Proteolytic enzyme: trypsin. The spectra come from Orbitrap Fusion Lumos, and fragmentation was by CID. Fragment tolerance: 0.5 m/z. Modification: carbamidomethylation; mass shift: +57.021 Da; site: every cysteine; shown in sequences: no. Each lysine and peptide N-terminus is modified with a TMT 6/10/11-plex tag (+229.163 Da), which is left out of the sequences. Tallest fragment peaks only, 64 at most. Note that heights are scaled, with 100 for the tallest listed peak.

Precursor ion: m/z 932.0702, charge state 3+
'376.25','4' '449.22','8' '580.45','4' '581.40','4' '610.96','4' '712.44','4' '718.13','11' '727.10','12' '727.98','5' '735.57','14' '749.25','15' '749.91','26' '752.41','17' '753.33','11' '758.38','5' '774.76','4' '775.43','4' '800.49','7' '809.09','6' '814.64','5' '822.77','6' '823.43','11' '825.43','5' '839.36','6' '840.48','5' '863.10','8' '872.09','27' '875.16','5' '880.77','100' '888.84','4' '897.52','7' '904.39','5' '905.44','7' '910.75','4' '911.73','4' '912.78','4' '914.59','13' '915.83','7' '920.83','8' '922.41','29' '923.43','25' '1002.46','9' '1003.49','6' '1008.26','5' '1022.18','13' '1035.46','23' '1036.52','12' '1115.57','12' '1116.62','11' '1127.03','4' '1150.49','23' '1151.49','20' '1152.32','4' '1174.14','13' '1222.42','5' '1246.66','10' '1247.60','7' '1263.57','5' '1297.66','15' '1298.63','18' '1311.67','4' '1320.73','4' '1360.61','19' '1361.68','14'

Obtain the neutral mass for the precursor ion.
From (m/z − 1.00728) × 3 we get 2793.189 Da.

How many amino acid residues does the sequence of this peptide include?
The peptide is 20 residues long.

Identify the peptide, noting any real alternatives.
EFMDSYLMNHFDLPTCDNCR
Match confidence: 99%
Other contenders: none close

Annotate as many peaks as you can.
y3	449.22
y11++	718.13
b10++	749.25
b4	752.41
b4 isotope	753.33
y12++	774.76
y6	825.43
b5	839.36
b12++	880.77
y7-H2O	904.39
y7-NH3	905.44
y7	922.41
b6	1002.46
b6 isotope	1003.49
y16++	1022.18
y8	1035.46
y8 isotope	1036.52
b7	1115.57
y9	1150.49
y9 isotope	1151.49
b8	1246.66
b8 isotope	1247.60
y10	1297.66
b9	1360.61
b9 isotope	1361.68

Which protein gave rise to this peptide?
DNA repair protein complementing XP-A cells (XPA, P23025), residues 111 to 130.